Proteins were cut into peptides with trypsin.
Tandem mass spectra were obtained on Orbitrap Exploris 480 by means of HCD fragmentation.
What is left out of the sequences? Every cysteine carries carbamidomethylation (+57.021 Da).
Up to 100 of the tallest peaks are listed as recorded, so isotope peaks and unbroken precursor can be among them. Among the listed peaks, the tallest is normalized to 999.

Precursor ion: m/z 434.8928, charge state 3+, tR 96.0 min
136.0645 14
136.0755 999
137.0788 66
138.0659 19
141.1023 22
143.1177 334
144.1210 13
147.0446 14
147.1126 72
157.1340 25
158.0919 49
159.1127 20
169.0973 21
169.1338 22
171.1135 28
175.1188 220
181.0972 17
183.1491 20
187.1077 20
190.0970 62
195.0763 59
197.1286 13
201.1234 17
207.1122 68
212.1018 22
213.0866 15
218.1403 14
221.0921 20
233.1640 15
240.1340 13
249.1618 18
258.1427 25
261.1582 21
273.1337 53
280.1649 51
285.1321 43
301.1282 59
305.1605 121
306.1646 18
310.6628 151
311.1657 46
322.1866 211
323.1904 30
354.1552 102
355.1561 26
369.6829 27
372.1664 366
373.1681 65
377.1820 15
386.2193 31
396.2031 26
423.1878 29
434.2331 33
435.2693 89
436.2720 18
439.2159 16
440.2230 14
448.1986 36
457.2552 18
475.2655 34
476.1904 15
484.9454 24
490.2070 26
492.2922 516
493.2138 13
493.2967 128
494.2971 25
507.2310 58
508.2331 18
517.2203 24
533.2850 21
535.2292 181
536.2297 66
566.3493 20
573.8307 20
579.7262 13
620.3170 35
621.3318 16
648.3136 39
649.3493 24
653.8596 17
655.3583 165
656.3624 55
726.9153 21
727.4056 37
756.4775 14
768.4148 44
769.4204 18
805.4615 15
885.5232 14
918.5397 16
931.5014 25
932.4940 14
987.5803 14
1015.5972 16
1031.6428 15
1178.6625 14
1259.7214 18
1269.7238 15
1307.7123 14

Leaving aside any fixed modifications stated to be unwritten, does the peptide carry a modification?
No modification to report.

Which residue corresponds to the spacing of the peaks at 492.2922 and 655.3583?
The peaks are 163.0661 apart, matching tyrosine (Y) with residue mass 163.0633.

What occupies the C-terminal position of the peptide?
The residue is arginine (R).

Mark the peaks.
136.0755 (immonium Y), 137.0788 (immonium Y+i), 143.1177 (int GL-CO), 144.1210 (int GL-CO+i), 158.0919 (y_1-NH3), 171.1135 (int GL), 175.1188 (y_1), 207.1122 (a_2), 218.1403 (y_3^2), 221.0921 (int YG), 233.1640 (int LF-CO), 261.1582 (int LF), 273.1337 (int HY-CO), 285.1321 (int FH), 301.1282 (int HY), 305.1605 (y_2-NH3), 306.1646 (y_2-NH3+i), 322.1866 (y_2), 323.1904 (y_2+i), 354.1552 (b_3-H2O), 355.1561 (b_3-H2O+i), 372.1664 (b_3), 373.1681 (b_3+i), 448.1986 (int FHY), 475.2655 (y_4-NH3), 492.2922 (y_4), 493.2967 (y_4+i), 494.2971 (y_4+2i), 507.2310 (a_4), 508.2331 (a_4+i), 517.2203 (b_4-H2O), 535.2292 (b_4), 536.2297 (b_4+i), 620.3170 (a_5), 648.3136 (b_5), 655.3583 (y_5), 656.3624 (y_5+i), 931.5014 (y_7)

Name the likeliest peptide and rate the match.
{"SFHYIYGLFR": "99%"}

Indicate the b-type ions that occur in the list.
b3, b4 and b5.